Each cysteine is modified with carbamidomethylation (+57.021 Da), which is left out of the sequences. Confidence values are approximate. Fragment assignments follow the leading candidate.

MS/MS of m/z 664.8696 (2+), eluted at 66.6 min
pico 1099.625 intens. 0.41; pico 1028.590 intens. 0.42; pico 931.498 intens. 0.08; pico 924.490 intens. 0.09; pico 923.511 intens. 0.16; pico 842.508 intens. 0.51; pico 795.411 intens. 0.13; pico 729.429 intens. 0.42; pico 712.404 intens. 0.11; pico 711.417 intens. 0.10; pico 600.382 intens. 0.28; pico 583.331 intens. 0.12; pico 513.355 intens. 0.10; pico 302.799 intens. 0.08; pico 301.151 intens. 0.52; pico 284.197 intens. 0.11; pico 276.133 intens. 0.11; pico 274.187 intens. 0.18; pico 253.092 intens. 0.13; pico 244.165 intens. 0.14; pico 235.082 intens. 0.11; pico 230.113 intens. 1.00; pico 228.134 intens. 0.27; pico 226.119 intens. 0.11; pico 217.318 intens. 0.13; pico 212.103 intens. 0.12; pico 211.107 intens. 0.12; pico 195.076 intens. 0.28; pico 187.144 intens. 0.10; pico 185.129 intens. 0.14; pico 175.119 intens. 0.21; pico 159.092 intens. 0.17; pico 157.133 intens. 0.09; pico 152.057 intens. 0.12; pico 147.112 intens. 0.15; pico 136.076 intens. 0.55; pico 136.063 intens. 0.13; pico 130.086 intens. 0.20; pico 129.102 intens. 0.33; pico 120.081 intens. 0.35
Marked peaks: 147.112 is y1, 244.165 is y2, 513.355 is y4, 600.382 is y5, 729.429 is y6, 842.508 is y7, 1028.590 is y8, 1099.625 is y9, 230.113 is b2, 301.151 is b3, 129.102 is y1-H2O, 130.086 is y1-NH3, 711.417 is y6-H2O, 712.404 is y6-NH3, 212.103 is b2-H2O, 159.092 is imm. W
Putative IDs:
#1 TQAWLESLRPK (prob. 0.99)
Mods: none | Theoretical neutral mass: 1327.7248 Da | Precursor mass error: -0.1 ppm | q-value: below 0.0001 | Protein: 1,4-dihydroxy-2-naphthoate octaprenyltransferase (menA, B4F170) | Observed mass: 1327.725 Da

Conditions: Organisms in this study: Candida albicans and Proteus mirabilis HI4320. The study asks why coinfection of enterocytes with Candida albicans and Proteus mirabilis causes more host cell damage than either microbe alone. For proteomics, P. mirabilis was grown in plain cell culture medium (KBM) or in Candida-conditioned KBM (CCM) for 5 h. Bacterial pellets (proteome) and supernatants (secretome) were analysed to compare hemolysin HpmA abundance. Conditions of this sample: strain: HI4320; medium: KBM cell culture medium; treatment: none (unconditioned medium); time: 5 h. The proteins were cleaved with trypsin. Spectra were acquired on Q Exactive HF.